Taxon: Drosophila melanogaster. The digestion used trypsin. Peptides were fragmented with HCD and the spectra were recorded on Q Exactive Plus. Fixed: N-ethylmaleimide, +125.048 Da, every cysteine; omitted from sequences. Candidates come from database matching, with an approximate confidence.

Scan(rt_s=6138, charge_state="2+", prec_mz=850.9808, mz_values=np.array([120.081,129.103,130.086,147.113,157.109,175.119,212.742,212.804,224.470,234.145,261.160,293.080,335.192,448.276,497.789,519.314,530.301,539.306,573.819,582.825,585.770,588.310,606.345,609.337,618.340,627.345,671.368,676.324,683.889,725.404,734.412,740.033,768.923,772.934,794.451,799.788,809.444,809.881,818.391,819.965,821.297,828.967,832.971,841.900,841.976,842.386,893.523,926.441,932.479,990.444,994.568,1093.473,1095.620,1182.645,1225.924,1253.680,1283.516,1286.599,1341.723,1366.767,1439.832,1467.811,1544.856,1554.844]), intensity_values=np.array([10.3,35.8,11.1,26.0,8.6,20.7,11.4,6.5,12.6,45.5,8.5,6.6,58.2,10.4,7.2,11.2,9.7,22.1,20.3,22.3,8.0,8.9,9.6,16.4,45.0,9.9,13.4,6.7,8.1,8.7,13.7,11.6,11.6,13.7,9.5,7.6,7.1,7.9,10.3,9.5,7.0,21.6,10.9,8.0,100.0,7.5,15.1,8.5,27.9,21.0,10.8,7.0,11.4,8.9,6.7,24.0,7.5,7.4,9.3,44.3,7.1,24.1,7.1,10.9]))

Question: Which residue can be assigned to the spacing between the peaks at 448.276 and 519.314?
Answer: Gap 71.038: alanine (A), residue mass 71.037.

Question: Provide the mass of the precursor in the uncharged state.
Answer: A neutral mass of 1699.947 Da follows from (m/z − 1.00728) × 2.

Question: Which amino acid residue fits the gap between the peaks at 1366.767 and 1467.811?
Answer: Taking the difference yields 101.044, in agreement with threonine (T), residue mass 101.048.

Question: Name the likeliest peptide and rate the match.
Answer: RPPTIGATVTTSALTSK
Probability correct: 99%

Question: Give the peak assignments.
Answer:
y1+ +K: 147.113
y2+ +S: 234.145
y3+ +T: 335.192
y4+ +L: 448.276
y5+ +A: 519.314
y6+ +S: 606.345
y16+: 1544.856
y16++: 772.934
b8+: 794.451
b9+ +V: 893.523
b10+ +T: 994.568
b10++: 497.789
b11+ +T: 1095.620
b12+ +S: 1182.645
b13+ +A: 1253.680
b13++: 627.345
b14+ +L: 1366.767
b14++: 683.889
b15+ +T: 1467.811
b15++: 734.412
b16+ +S: 1554.844
y1-H2O+: 129.103
y1-NH3+: 130.086
b11-H2O++: 539.306
b12-H2O++: 582.825
b13-H2O++: 618.340
b15-H2O++: 725.404
b16-H2O++: 768.923
precursor-H2O++: 841.976

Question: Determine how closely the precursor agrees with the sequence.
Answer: Against the calculated m/z of 850.9807, the error is +0.1 ppm.

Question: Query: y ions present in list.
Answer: y1, y2, y3, y4, y5, y6 and y16.

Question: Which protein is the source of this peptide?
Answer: CIN85 and CD2AP related, isoform J (cindr, A0A0B4KI34), residues 160 to 176.

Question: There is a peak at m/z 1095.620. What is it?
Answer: That peak, m/z 1095.620, is b11+: the first 11 residues (RPPTIGATVTT), charge 1+.